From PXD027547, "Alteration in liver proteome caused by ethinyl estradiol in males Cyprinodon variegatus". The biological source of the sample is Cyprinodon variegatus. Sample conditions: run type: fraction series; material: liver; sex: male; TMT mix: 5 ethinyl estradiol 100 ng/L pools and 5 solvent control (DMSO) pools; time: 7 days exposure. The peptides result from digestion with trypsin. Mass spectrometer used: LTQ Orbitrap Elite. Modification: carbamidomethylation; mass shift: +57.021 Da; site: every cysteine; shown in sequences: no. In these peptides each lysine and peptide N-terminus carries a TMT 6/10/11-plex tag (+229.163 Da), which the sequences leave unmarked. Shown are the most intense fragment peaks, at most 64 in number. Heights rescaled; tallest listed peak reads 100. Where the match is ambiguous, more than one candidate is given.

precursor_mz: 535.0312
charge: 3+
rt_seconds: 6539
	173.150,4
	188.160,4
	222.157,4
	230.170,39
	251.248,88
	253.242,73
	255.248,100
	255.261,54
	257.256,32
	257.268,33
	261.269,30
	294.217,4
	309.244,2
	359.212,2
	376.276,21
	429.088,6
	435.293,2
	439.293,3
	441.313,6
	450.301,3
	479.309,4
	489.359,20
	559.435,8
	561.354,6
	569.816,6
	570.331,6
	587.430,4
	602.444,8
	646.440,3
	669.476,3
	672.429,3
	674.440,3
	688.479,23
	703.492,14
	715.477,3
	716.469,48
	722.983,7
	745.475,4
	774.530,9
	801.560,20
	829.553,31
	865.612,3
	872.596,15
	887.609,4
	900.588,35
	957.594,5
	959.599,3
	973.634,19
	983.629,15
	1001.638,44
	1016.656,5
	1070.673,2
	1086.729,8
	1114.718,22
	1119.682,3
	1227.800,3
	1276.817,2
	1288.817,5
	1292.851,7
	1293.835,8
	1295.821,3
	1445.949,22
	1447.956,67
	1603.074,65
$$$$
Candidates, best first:
1. KELATLLK | 50%
2. KELATILK | 50%
Fragment matches, taking the likeliest candidate: precursor+ 1603.074, b(2)+ 716.469, b(5)+ 1001.638, cleaved tag 230.170, b(4)+ 900.588, b(3)+ 829.553, a(2)+ 688.479, b(6)+ 1114.718, y(1)+ 376.276, y(2)+ 489.359, a(3)+ 801.560, b(5)-H2O+ 983.629, a(4)+ 872.596, y(4)+ 703.492, y(5)+ 774.530, a(6)+ 1086.729, y(3)+ 602.444, a(1)+ 559.435, y(7)+ 1016.656, y(6)+ 887.609, b(1)+ 587.430, b(1)++ 294.217, b(7)+ 1227.800